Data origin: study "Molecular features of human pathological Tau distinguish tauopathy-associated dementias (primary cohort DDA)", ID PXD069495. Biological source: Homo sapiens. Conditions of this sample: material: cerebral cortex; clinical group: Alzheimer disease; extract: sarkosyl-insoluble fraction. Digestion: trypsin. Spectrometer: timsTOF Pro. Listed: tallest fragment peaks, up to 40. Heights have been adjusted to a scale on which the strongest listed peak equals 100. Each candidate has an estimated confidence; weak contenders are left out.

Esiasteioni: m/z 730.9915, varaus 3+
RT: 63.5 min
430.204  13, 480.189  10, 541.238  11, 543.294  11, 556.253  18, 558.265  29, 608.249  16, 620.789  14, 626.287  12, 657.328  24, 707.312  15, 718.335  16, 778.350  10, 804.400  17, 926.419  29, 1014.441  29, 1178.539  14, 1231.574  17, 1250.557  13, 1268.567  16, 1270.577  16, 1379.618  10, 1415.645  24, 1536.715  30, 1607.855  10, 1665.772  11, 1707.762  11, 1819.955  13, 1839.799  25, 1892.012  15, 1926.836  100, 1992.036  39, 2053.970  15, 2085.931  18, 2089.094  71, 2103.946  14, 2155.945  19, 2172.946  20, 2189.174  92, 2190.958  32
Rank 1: YTSC(+71.04)ETGFKDGDLFMSYR, 0.90
Formula: C96H139N23O32S2
Matched intensity: 26%
Cleavages seen: 7 of 17
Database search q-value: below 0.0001
From protein: Cytosolic purine 5'-nucleotidase (NT5C2, P49902)
Precursor neutral mass: 2189.953 Da
Stretches of unproven order: C4-E5, G7-F8, K9-F14, M15-R18
Assignments: 1926.836 is y16 | 1536.715 is y13 | 1014.441 is y17^2 | 1839.799 is y15 | 556.253 is y4 | 1231.574 is y10 | 718.335 is y12^2